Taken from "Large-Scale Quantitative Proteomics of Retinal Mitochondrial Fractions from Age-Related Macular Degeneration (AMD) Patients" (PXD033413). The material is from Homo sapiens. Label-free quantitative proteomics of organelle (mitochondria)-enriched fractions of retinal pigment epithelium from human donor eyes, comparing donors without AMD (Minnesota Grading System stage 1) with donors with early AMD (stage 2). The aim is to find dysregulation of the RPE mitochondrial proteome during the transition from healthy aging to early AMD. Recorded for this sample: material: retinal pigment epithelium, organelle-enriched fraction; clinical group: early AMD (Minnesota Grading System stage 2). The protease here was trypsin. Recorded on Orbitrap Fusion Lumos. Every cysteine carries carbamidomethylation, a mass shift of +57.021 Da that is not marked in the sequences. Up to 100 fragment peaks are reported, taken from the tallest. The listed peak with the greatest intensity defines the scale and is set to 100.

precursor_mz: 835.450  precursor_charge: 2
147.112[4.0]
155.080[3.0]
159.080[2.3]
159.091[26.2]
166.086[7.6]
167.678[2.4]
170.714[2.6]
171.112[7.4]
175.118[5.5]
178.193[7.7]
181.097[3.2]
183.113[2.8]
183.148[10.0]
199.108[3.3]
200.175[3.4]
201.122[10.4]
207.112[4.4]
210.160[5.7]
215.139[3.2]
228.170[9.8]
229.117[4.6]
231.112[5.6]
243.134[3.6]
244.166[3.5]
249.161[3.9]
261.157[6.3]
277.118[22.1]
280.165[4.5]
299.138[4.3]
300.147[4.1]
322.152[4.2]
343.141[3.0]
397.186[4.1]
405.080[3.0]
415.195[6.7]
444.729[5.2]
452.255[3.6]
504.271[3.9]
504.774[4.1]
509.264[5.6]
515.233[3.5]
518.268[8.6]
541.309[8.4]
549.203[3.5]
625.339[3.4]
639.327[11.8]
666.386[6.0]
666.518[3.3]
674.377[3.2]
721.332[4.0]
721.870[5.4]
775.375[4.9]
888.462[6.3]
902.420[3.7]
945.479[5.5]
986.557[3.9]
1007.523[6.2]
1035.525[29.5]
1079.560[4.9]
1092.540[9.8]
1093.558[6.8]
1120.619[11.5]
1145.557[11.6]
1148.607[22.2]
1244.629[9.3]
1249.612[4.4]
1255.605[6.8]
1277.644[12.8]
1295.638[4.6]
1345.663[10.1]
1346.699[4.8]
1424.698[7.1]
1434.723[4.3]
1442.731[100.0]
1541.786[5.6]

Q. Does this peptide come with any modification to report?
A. No modifications to list.

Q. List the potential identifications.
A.
* KVPTVSRPYSFIEF (99%)

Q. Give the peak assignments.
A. 166.09 y1, 200.18 a2, 210.16 b2-H2O, 228.17 b2, 277.12 y2-H2O, 541.31 internal PTVSR, 721.87 y12++, 902.42 y7, 1145.56 y9, 1244.63 y10, 1345.66 y11, 1424.70 y12-H2O, 1442.73 y12, 1541.79 y13